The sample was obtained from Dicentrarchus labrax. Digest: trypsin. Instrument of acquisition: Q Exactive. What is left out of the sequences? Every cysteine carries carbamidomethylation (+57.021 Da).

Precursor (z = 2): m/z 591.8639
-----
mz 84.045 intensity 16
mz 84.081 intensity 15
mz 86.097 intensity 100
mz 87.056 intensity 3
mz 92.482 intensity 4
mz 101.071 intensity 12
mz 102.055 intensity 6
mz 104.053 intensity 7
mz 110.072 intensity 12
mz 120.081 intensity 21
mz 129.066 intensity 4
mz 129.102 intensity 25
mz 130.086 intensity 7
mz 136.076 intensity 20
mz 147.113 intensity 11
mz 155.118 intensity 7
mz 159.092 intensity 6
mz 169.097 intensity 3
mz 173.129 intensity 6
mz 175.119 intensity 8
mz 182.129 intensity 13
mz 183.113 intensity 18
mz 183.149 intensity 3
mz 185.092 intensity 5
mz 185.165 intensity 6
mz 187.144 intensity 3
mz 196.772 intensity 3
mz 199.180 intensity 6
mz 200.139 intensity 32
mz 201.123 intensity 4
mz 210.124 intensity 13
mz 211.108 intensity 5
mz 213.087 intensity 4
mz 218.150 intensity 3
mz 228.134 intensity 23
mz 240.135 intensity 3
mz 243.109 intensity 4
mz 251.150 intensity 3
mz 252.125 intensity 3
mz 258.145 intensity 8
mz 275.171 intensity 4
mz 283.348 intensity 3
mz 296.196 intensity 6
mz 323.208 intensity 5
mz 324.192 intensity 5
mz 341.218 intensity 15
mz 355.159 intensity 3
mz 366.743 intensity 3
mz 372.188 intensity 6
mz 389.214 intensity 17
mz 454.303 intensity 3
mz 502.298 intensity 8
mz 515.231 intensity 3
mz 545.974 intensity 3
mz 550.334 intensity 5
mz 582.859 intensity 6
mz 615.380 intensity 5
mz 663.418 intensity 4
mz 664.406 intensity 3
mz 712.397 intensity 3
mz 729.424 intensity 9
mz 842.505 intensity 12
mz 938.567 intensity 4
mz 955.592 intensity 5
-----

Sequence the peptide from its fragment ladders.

The neutral mass is 1181.713 Da for the 2+ precursor at m/z 591.8639.

From the C-terminus, the y series, with water plus one proton (19.018) as its origin:
y1 147.113: +128.095 = K
y2 275.171: +128.058 = Q
y3 389.214: +114.043 = N
y4 502.298: +113.084 = L/I
y5 615.380: +113.082 = L/I
y6 729.424: +114.044 = N
y7 842.505: +113.081 = L/I
y8 955.592: +113.087 = L/I
What is left from the last y ion to MH+: 227.13 = perhaps A + R, or L/I + N, or Q + V (order unknown)

Series: b; read from: N-terminus; start: a proton (1.007):
b2 228.134: +227.127 = perhaps A + R, or L/I + N, or Q + V (order unknown)
b3 341.218: +113.084 = L/I
b4 454.303: +113.085 = L/I

Partial sequence: (227.127 Da)LLNLLNQK. Read L as L or I.

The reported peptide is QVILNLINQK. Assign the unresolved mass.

227.127: QV, 227.127 by calculation
Whole peptide: calculated 1181.713 Da, measured 1181.713.

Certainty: near certain
Marked peaks: y1 147.113 | y2 275.171 | y3 389.214 | y4 502.298 | y5 615.380 | y6 729.424 | y7 842.505 | y8 955.592 | b2 228.134 | b3 341.218 | b4 454.303 | y1-H2O 129.102 | y1-NH3 130.086 | y2-NH3 258.145 | y3-NH3 372.188 | y6-NH3 712.397 | y8-NH3 938.567 | b2-H2O 210.124 | b2-NH3 211.108 | b3-H2O 323.208 | b3-NH3 324.192 | b5-H2O 550.334 | b6-H2O 663.418 | b6-NH3 664.406 | a1 101.071 | a2 200.139 | precursor-H2O^2 582.859 | internal NQ 243.109 | Q-NH3 immonium 84.045 | K-NH3 immonium 84.081 | L/I immonium 86.097 | N immonium 87.056